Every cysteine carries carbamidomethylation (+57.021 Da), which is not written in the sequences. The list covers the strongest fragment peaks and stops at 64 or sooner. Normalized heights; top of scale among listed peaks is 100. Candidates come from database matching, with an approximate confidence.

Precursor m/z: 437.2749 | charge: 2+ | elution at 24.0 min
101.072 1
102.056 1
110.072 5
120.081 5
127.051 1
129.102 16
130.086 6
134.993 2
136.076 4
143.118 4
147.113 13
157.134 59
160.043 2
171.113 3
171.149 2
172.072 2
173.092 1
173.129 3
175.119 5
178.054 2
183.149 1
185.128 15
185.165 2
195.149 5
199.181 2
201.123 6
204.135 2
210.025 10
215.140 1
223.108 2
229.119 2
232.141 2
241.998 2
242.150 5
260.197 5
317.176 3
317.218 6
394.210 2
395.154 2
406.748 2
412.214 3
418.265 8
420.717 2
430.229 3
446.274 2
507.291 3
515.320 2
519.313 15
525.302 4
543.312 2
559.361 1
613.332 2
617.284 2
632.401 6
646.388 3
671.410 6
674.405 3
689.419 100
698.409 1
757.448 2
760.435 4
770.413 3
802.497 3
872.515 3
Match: ALGLTTGLK
Chance of being right: 99%
Modifications: none | Monoisotopic mass: 872.5331 Da | Intensity explained: 70% | From protein: Glutamate dehydrogenase (ACA1_376730, L8HFB5) | Protein's organism: Acanthamoeba castellanii | Precursor neutral mass: 872.535 Da | Residues whose order the peaks leave open: none
Explained peaks: 147.113 = y1; 260.197 = y2; 317.218 = y3; 418.265 = y4; 519.313 = y5; 632.401 = y6; 689.419 = y7; 802.497 = y8; 185.128 = b2; 242.150 = b3; 129.102 = y1-H2O; 130.086 = y1-NH3; 201.123 = y4-NH3^2+; 671.410 = y7-H2O; 157.134 = a2; 143.118 = internal-LG-CO; 171.113 = internal-LG; 215.140 = internal-LT

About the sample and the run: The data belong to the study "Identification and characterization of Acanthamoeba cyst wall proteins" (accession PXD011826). Derived from Acanthamoeba castellanii str. Neff. Sample conditions: strain: Neff; material: purified mature cyst walls. Proteins were digested with trypsin.